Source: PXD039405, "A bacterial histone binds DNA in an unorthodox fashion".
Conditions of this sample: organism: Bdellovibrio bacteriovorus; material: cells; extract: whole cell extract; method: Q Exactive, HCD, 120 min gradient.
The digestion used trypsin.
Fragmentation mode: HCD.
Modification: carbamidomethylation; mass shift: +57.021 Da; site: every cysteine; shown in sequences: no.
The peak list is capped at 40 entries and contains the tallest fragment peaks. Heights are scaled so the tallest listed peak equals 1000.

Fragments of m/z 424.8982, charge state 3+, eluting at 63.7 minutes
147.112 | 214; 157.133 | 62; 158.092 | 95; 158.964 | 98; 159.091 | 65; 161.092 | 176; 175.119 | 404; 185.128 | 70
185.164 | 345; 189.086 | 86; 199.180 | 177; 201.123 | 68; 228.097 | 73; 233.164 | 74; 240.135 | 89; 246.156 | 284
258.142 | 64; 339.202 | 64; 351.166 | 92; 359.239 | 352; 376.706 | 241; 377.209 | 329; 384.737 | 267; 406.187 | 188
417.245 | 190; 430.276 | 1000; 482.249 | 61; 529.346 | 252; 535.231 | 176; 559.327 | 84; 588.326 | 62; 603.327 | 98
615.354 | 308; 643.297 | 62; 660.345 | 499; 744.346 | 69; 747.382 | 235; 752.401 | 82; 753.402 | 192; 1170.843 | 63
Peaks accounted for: y1 = 175.119; y2 = 246.156; y3 = 359.239; y4 = 430.276; y5 = 529.346; b2 = 258.142; b6 = 744.346; y1-NH3 = 158.092; b2-H2O = 240.135
Peptide candidates:
#1 EKIDEEVALAR - secure
Modified residues: none | Formula: C54H93N15O20 | Mass error: +0.5 ppm | Backbone bonds with an ion: 6 of 10 | Taxon: Bdellovibrio bacteriovorus | Measured neutral mass: 1271.673 Da